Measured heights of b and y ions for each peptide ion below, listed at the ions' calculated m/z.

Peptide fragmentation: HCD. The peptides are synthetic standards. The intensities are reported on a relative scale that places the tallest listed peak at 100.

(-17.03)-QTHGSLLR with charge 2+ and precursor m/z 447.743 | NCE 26
545.3406[100] y5
341.7034[77] y6 2+
350.1459[37] b3
488.3191[22] y4
175.1190[17] y1
407.1674[13] b4
401.2871[11] y3
607.2834[10] b6
494.1994[9] b5
288.2030[7] y2
720.3675[6] b7
682.3995[5] y6
392.2272[4] y7 2+

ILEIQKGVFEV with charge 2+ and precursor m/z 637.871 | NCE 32
227.1754[100] b2
1048.5674[69] y9
356.2180[47] b3
919.5247[30] y8
678.3821[29] y6
118.0863[24] y1
881.5455[20] b8
806.4407[17] y7
1161.6514[16] y10
782.4771[13] b7
247.1288[7] y2
469.3021[7] b4
1028.6139[7] b9
394.1973[5] y3

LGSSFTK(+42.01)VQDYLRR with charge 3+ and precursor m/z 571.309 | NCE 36
799.9179[100] y13 2+
771.4072[42] y12 2+
610.8409[37] y9 2+
684.3751[30] y10 2+
727.8912[25] y11 2+
607.3674[20] y4
175.1190[18] y1
171.1128[15] b2
560.3171[15] y8 2+
304.1874[7] y4 2+
475.2643[7] y7 2+
425.7301[4] y6 2+
258.1448[3] b3
722.3944[3] y5
850.4530[3] y6
949.5214[3] y7

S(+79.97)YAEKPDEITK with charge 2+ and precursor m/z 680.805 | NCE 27
702.3668[100] y6
959.5044[59] y8
515.7744[53] y9 2+
248.1605[46] y2
830.4618[45] y7
597.3060[39] y10 2+
147.1128[24] y1
490.2871[22] y4
1030.5415[17] y9
402.1061[15] b3
361.2445[14] y3
331.0690[11] b2
480.2558[9] y8 2+
531.1487[7] b4
1000.3659[5] b8
1113.4500[5] b9
871.3234[4] b7
1214.4977[4] b10
605.3141[3] y5